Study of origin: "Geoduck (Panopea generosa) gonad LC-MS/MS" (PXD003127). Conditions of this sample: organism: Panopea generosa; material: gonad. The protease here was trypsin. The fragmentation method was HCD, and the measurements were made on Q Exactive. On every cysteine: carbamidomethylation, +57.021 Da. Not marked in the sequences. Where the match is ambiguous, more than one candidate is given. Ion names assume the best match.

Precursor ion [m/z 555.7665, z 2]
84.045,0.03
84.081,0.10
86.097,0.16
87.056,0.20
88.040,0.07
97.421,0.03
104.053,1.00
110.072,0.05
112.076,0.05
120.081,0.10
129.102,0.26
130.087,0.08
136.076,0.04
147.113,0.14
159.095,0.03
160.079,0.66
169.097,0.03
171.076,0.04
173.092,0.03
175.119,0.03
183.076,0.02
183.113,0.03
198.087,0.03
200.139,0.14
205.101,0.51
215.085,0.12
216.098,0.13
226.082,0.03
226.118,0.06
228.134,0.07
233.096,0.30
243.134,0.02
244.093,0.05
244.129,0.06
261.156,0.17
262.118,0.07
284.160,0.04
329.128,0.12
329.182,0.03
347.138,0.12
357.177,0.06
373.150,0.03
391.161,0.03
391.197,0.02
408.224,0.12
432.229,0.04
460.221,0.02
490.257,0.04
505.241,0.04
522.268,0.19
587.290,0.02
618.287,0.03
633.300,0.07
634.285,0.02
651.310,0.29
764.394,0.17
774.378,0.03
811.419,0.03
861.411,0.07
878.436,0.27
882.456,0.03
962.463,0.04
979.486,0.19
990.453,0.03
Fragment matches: 84.045 [imm. E-H2O], 84.081 [imm. K-NH3], 86.097 [imm. L/I], 87.056 [imm. N], 104.053 [imm. M], 120.081 [imm. F], 129.102 [y1-H2O], 130.087 [y1-NH3], 147.113 [y1], 198.087 [TN-H2O internal], 200.139 [NI-CO internal], 205.101 [a2], 215.085 [b2-H2O], 216.098 [TN internal], 226.082 [EN-H2O internal], 228.134 [NI internal], 233.096 [b2], 243.134 [IE internal], 244.093 [EN internal], 244.129 [y2-NH3], 261.156 [y2], 262.118 [NF internal], 329.128 [b3-H2O], 329.182 [TNI internal], 347.138 [b3], 357.177 [NIE internal], 373.150 [ENF-H2O internal], 391.161 [ENF internal], 391.197 [y3-NH3], 408.224 [y3], 432.229 [a4], 460.221 [b4], 505.241 [y4-NH3], 522.268 [y4], 633.300 [y5-H2O], 634.285 [y5-NH3], 651.310 [y5], 764.394 [y6], 861.411 [y7-NH3], 878.436 [y7], 962.463 [y8-NH3], 979.486 [y8]
ID: MTNIENFNK [0.99]
Precursor error: +0.8 ppm
Bond coverage: 8 of 8
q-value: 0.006
Measured neutral mass: 1109.518 Da
Cleavage: one end was not made by the enzyme
Order not shown by the fragments: none